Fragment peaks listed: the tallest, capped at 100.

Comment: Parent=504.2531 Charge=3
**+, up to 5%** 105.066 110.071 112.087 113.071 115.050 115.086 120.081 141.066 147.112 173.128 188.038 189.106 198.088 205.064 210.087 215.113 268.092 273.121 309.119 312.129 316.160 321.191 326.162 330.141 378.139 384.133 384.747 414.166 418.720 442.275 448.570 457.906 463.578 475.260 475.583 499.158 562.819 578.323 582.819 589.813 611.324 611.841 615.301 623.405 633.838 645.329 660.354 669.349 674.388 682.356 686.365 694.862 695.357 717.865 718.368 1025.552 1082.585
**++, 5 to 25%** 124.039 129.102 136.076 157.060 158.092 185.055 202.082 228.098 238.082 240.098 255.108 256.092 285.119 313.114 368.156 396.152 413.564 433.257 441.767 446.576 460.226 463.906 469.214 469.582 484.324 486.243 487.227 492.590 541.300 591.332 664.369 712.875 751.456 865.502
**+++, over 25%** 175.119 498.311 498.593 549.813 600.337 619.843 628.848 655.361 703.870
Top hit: GM[Oxidation]QLGNGYGDLKNK
How sure: 75%
Lower-ranked matches: something else (25%)
Observed mass: 1509.737 Da
Assignments:
y1-H2O: 129.102
imm Y: 136.076
b2-CH4SO: 141.066
y1: 147.112
b2: 205.064
y4-H2O: 484.324
y11^2+: 589.813
y5-NH3: 600.337
y12-NH3^2+: 645.329
y6: 674.388

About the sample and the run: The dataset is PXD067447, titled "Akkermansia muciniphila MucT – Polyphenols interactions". Sample from Akkermansia muciniphila ATCC BAA-835. Sample conditions: strain: MucT (ATCC BAA-835); material: cells; medium: basal medium; treatment: vehicle control; time: 12 h. Cleavage enzyme: trypsin. Mass spectrometer: Orbitrap Exploris 480. Fragmentation method: HCD.